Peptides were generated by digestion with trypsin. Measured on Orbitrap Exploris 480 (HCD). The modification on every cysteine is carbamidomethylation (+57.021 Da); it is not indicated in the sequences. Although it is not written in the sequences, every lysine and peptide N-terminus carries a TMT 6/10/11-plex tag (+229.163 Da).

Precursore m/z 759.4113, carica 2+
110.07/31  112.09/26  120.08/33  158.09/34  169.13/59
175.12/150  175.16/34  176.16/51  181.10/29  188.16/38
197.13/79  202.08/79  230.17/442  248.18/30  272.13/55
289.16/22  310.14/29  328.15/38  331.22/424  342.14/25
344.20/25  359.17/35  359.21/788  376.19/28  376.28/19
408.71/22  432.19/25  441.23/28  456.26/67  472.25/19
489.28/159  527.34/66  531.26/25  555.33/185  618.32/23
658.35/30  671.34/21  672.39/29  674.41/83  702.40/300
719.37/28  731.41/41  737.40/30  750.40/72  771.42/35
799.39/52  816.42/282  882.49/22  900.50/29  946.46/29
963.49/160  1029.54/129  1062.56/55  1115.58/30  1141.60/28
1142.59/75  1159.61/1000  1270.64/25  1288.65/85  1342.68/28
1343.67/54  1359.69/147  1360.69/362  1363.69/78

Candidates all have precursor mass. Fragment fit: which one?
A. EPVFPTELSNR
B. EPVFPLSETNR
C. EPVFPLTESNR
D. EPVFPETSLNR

A, i.e. EPVFPTELSNR. Looking at matched b and y ions, we get 17 for A, 12 for B, 13 for C and 14 for D.

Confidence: very strong, 99%
Annotated peaks:
| m/z | ion |
|---|---|
| 175.12 | y_1 |
| 289.16 | y_2 |
| 376.19 | y_3 |
| 489.28 | y_4 |
| 618.32 | y_5 |
| 719.37 | y_6 |
| 816.42 | y_7 |
| 408.71 | y_7^2 |
| 963.49 | y_8 |
| 1062.56 | y_9 |
| 1159.61 | y_10 |
| 359.21 | b_1 |
| 456.26 | b_2 |
| 555.33 | b_3 |
| 702.40 | b_4 |
| 900.50 | b_6 |
| 1029.54 | b_7 |
| 158.09 | y_1-17 |
| 272.13 | y_2-17 |
| 359.17 | y_3-17 |
| 472.25 | y_4-17 |
| 799.39 | y_7-17 |
| 946.46 | y_8-17 |
| 1141.60 | y_10-18 |
| 882.49 | b_6-18 |
| 331.22 | a_1 |
| 527.34 | a_3 |
| 674.41 | a_4 |
| 750.40 | parent-18^2 |
| 169.13 | int(PV-28) |
| 197.13 | int(PV) |
| 310.14 | int(PTE-18) |
| 328.15 | int(PTE) |
| 344.20 | int(PVF) |
| 441.23 | int(PTEL) |
| 671.34 | int(PVFPTE) |
| 112.09 | imm(R-17) |
| 120.08 | imm(F) |
| 230.17 | tag ion |